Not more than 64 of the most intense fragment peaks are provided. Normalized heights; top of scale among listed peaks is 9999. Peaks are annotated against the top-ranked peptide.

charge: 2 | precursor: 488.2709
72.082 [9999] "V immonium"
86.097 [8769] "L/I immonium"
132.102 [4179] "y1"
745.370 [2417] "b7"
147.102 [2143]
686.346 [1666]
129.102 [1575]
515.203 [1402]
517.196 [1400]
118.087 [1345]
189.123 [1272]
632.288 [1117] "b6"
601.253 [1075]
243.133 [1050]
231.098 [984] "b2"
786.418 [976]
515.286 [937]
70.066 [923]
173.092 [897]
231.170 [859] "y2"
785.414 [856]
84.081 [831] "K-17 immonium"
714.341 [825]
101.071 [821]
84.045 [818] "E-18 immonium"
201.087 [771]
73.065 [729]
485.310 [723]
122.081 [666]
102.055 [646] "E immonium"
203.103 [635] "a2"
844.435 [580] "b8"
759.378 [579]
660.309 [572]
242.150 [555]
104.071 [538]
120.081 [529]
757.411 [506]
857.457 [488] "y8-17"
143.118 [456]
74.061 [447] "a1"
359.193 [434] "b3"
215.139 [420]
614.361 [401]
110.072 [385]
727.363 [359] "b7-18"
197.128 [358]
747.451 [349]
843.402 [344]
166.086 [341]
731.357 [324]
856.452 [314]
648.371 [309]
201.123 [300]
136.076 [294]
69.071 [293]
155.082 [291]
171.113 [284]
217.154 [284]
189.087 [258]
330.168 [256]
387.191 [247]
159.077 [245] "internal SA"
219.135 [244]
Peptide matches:
- TEKSADIVI | 65%
- TEKDASLVI | 35%
Different peptides fit this precursor.
Precursor neutral mass: 974.527 Da

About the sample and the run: The material is from Homo sapiens. Recorded for this sample: strain: HMy2.C1R transfected with HLA-B*40:02; material: B lymphoblastoid cells; extract: HLA class I-bound peptides (W6/32 immunoaffinity, acid elution). Take into account that no protease digestion was applied to these peptides. Recorded with HCD fragmentation (instrument: Q Exactive).